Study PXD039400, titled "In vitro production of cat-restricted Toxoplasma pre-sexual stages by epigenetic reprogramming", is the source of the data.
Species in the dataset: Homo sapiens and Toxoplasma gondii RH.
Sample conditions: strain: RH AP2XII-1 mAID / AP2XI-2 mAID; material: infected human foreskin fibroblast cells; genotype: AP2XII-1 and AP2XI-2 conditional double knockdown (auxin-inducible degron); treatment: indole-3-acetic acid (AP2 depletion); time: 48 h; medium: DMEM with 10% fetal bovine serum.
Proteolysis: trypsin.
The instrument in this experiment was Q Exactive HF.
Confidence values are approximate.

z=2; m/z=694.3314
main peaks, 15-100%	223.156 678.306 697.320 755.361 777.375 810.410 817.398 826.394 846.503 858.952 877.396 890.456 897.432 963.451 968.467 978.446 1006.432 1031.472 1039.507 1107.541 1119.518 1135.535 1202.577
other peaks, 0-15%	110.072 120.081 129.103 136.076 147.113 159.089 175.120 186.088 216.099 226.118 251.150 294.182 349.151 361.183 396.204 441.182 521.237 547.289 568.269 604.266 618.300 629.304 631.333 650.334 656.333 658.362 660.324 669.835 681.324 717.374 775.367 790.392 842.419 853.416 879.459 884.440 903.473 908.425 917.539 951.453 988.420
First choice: ANYAASLEEYTR [99%]
PTMs: none; Formula: C60H90N16O22; Precursor error: +4.8 ppm; Matched intensity: 34%; Bonds covered: 8 of 11; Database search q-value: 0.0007; Measured neutral mass: 1386.648 Da; Peptide ends: one end was not made by the enzyme; Stretches of unproven order: A1-N2, E9-T11
What each peak is:
imm Y	136.08
y1	175.12
b2	186.09
b3	349.15
y4	568.27
y5	697.32
y6	810.41
y7	897.43
y8-NH3	951.45
y8	968.47
y9	1039.51
y10	1202.58